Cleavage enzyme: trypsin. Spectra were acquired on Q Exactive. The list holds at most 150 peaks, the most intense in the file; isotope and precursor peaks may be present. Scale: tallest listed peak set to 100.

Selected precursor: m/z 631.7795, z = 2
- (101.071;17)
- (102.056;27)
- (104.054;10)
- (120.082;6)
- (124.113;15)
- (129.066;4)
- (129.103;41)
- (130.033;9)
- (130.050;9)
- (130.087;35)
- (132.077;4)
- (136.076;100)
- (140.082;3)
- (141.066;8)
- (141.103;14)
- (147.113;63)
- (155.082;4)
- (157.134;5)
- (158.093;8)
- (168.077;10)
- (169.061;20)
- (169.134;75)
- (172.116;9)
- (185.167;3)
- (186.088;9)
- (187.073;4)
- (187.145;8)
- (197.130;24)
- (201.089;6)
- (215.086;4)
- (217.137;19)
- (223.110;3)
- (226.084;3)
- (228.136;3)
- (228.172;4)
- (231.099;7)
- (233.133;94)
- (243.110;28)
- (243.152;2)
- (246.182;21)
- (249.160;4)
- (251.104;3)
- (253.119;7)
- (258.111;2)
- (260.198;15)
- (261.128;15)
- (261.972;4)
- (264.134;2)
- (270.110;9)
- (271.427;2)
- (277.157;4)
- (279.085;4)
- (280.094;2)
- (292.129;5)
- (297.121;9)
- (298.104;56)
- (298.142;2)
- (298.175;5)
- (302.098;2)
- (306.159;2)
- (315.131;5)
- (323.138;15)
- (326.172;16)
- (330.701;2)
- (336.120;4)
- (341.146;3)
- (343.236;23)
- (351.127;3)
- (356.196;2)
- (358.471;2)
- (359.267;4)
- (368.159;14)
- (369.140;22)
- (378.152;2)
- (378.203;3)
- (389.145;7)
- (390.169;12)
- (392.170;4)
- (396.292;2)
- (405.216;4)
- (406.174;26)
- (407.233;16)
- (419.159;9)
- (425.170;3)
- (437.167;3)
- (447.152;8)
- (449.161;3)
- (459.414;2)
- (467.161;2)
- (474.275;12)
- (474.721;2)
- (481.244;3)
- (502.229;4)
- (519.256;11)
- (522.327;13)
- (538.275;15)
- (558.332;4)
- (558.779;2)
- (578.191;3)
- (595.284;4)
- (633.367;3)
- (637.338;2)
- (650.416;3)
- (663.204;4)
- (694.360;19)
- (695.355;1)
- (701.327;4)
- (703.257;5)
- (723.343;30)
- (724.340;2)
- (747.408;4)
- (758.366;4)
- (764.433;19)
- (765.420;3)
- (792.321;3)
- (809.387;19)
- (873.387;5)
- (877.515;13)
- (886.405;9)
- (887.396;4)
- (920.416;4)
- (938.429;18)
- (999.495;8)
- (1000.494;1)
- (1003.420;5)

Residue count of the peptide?
Peptide length = 10 residues.

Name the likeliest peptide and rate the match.
M[Oxidation]LEDGYMM[Oxidation]LK (high, 95%); alternatively M[Oxidation]LEDGYM[Oxidation]MLK (very low, 5%)

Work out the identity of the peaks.
147.11 [y1 +K], 260.20 [y2 +L], 407.23 [y3 +M[Oxidation]], 538.28 [y4 +M], 701.33 [y5 +Y], 758.37 [y6 +G], 873.39 [y7 +D], 261.13 [b2 +M[Oxidation]L], 390.17 [b3 +E], 129.10 [y1-H2O], 130.09 [y1-NH3], 343.24 [y3-CH4SO], 474.28 [y4-CH4SO], 637.34 [y5-CH4SO], 694.36 [y6-CH4SO], 809.39 [y7-CH4SO], 938.43 [y8-CH4SO], 197.13 [b2-CH4SO], 326.17 [b3-CH4SO], 792.32 [b7-CH4SO], 233.13 [a2], 302.10 [int(EDG)], 336.12 [int(DGY)], 392.17 [int(MM[Oxidation]L)], 467.16 [int(DGYM)], 102.06 [imm(E)], 104.05 [imm(M)], 136.08 [imm(Y)]
Another precursor seems to contribute: QGEALNQYLVK/2 at m/z 631.84, with 186.09 [b2], 246.18 [y2], 315.13 [b3], 359.27 [y3], 522.33 [y4], 764.43 [y6], 877.52 [y7]